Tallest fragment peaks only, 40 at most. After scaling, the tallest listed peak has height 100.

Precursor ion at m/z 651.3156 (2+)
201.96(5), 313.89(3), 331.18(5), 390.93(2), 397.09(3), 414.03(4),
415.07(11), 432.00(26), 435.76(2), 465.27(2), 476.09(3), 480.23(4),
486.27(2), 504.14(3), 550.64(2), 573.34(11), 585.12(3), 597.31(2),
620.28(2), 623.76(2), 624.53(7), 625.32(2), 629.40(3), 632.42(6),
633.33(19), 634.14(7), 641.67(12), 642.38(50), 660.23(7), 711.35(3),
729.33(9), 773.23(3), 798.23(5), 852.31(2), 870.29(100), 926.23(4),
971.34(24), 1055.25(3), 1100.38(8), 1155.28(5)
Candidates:
* SNETPLSPEAEK (secure, 99%)
Elemental formula: C54H88N14O23; Calculated monoisotopic mass: 1300.6147 Da; Error: +1.5 ppm; Bond coverage: 8 of 11; Residues whose order the peaks leave open: S1-N2, E9-E11
Assigned peaks: 201.96 (b2), 313.89 (b3-NH3), 414.03 (b4-H2O), 415.07 (b4-NH3), 432.00 (b4), 435.76 (y8++), 476.09 (y4), 486.27 (y9++), 550.64 (y10++), 573.34 (y5), 642.38 (p-H2O++), 660.23 (y6), 711.35 (b7-H2O), 729.33 (b7), 773.23 (y7), 798.23 (a8), 852.31 (y8-H2O), 870.29 (y8), 971.34 (y9), 1100.38 (y10), 1155.28 (b11)

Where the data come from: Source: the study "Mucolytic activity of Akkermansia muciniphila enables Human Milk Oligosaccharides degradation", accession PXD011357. The sample was prepared from Akkermansia muciniphila ATCC BAA-835. The sample: strain: Muc T (ATCC BAA-835); material: cells; genotype: wild type; medium: basal medium with 0.5% purified mucin; time: 15 h. Cleaved with trypsin. Fragmentation: CID; instrument: LTQ Orbitrap. Fragment m/z values are accurate only to about 0.5.